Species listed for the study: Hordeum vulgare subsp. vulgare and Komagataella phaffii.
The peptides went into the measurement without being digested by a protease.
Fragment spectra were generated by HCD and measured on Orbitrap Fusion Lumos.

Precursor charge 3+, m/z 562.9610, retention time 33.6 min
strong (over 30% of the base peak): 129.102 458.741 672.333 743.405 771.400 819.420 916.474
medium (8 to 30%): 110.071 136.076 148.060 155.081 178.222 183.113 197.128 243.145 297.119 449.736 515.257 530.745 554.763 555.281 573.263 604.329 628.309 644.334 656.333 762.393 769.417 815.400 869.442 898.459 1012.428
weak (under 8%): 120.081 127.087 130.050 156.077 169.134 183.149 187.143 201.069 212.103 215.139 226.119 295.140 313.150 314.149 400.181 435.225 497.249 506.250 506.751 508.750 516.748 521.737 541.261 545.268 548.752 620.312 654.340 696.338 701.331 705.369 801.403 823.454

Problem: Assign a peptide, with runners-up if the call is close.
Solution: REGETVVPGGTGGKTLE
Probability correct: 0.99

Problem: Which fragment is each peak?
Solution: 127.087 -> PG-CO internal, 130.050 -> y1-H2O, 148.060 -> y1, 155.081 -> PG internal, 169.134 -> VP-CO internal, 187.143 -> TL-CO internal, 197.128 -> VP internal, 212.103 -> PGG internal, 215.139 -> TL internal, 243.145 -> GGK internal, 313.150 -> PGGT internal, 449.736 -> y10-H2O++, 458.741 -> y10++, 545.268 -> a5, 573.263 -> b5, 604.329 -> y6, 644.334 -> a6, 654.340 -> b14-H2O++, 672.333 -> b6, 743.405 -> a7, 762.393 -> y8, 771.400 -> b7, 801.403 -> y9-H2O, 819.420 -> y9, 898.459 -> y10-H2O, 916.474 -> y10

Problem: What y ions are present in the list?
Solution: y1, y6, y8, y9 and y10.